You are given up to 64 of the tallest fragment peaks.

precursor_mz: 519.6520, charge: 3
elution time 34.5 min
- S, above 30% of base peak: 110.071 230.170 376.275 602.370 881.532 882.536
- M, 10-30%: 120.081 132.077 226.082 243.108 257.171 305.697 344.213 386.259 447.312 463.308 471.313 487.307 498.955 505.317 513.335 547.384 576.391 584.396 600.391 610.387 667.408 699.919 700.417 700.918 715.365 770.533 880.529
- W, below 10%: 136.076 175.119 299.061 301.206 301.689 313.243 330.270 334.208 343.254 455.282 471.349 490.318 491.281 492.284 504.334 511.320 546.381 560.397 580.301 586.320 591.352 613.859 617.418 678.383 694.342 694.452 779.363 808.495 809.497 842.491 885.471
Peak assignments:
  376.275 y1 +K[TMT6plex]
  505.317 y2 +E
  602.370 y3 +P
  301.689 y3 2+
  243.108 b2 +NQ
  842.491 b5 +LK[TMT6plex]E
  487.307 y2-H2O
  226.082 b2-NH3
  600.391 int. LK[TMT6plex]E
  230.170 whole tag
Plausible peptides:
- NQLK[TMT6plex]ELPEK[TMT6plex], 99%
Precursor error: +0.1 ppm
Share of listed intensity explained: 34%
Bond coverage: 5 of 8
Protein: Decorin (Dcn, P28654)
Residues: 134-142
Protein's organism: Mus musculus
Neutral mass: 1555.934 Da
Residues whose order the peaks leave open: N1-Q2, L3-E5

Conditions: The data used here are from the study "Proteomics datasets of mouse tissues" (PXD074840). Organism(s): Mus musculus. Sample details: strain: C57BL/6N; sex: male and female mixed in TMT set. Enzymatic digestion was performed using trypsin. For these measurements the instrument was Orbitrap Exploris 240 and fragmentation was done by HCD.